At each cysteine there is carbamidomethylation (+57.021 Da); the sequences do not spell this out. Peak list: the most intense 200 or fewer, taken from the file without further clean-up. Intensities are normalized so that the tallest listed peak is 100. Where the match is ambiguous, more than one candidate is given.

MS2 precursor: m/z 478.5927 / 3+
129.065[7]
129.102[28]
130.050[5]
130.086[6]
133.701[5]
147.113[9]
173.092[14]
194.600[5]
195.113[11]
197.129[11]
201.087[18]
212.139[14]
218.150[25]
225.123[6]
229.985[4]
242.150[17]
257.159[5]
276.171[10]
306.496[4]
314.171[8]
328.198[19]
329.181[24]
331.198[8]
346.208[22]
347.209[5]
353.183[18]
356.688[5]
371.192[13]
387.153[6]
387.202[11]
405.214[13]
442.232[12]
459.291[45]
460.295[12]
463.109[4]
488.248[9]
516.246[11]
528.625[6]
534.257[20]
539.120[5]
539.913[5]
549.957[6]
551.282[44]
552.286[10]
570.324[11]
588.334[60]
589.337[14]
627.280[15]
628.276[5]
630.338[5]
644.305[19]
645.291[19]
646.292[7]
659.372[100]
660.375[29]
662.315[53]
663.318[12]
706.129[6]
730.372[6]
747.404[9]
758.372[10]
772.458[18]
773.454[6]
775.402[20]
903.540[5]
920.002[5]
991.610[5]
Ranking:
1. KFEEQIAELQAK [99%]
Elemental formula: C64H104N16O21 | Error: +0.1 ppm | Share of listed intensity explained: 77% | Backbone bonds with an ion: 10 of 11 | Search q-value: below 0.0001 | Protein match: Nucleoprotein TPR (LOC113495827, A0A7E5VQQ7) | Species: Trichoplusia ni | Stretches of unproven order: K1-F2
Marked peaks: 147.113 y1, 218.150 y2, 346.208 y3, 459.291 y4, 588.334 y5, 659.372 y6, 772.458 y7, 276.171 b2, 405.214 b3, 534.257 b4, 662.315 b5, 775.402 b6, 488.248 b8++, 129.102 y1-H2O, 130.086 y1-NH3, 328.198 y3-H2O, 329.181 y3-NH3, 570.324 y5-H2O, 387.202 b3-H2O, 194.600 b3-NH3++, 516.246 b4-H2O, 644.305 b5-H2O, 645.291 b5-NH3, 758.372 b6-NH3, 747.404 a6, 173.092 internal AE-CO, 201.087 internal AE, 242.150 internal QI, 314.171 internal IAE, 353.183 internal EQI-H2O, 371.192 internal EQI, 387.153 internal EEQ, 442.232 internal EQIA, 347.209 y3 isotope, 460.295 y4 isotope, 589.337 y5 isotope, 646.292 b5-NH3 isotope, 660.375 y6 isotope, 663.318 b5 isotope

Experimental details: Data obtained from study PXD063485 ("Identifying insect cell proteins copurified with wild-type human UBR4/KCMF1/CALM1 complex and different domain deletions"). This sample is of Trichoplusia ni origin. Experimental condition: strain: High Five cells; material: purified recombinant human UBR4/KCMF1/CALM1 complex with copurified insect proteins; extract: HisTrap affinity and size-exclusion purification. The proteins had been digested by trypsin. Note that the data were acquired on Orbitrap Exploris 480 with HCD fragmentation.